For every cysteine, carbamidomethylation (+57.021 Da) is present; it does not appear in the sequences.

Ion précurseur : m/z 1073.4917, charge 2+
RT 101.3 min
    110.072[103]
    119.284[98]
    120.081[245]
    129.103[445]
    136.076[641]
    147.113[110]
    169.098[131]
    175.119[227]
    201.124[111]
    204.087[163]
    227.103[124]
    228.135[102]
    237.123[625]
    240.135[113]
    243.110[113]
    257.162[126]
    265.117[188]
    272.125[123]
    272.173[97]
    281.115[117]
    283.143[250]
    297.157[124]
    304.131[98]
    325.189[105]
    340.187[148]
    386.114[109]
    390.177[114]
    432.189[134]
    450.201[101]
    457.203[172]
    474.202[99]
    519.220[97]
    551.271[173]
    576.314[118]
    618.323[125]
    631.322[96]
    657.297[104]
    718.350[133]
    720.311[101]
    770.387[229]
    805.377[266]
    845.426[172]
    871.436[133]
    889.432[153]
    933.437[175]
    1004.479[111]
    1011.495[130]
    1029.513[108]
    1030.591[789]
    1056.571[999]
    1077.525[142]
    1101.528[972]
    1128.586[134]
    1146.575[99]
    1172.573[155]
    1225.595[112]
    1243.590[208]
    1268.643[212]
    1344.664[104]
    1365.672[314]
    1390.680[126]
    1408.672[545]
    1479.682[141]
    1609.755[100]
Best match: TYGGASSNPSFSTHLTGTVDF 0.90
PTMs: none
Molecular formula: C94H136N24O34
Theoretical neutral mass: 2144.9651 Da
Bond coverage: 7 of 20
Measured neutral mass: 2144.969 Da
Order taken from the database: T1-Y2, G3-A5, S7-N8, P9-F11, S12-T13, H14-V19, D20-F21
Explained peaks: [(110.072, "immonium H"), (120.081, "immonium F"), (136.076, "immonium Y"), (237.123, "a2+"), (265.117, "b2+"), (281.115, "y2+"), (304.131, "b3-H2O+"), (432.189, "b5-H2O+"), (450.201, "b5+"), (519.220, "b6-H2O+"), (657.297, "internal-PSFSTH"), (805.377, "y15++"), (871.436, "y8-H2O+"), (889.432, "y8+"), (933.437, "b19++"), (1077.525, "y10+"), (1390.680, "y13-H2O+"), (1408.672, "y13+"), (1609.755, "y15+")]

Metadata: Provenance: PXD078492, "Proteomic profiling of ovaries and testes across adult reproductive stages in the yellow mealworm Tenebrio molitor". This sample is of Tenebrio molitor origin. Recorded for this sample: material: ovary; time: 1 days post-eclosion. Digestion of the proteins employed trypsin. Spectra were acquired by HCD fragmentation; the instrument was Q Exactive HF.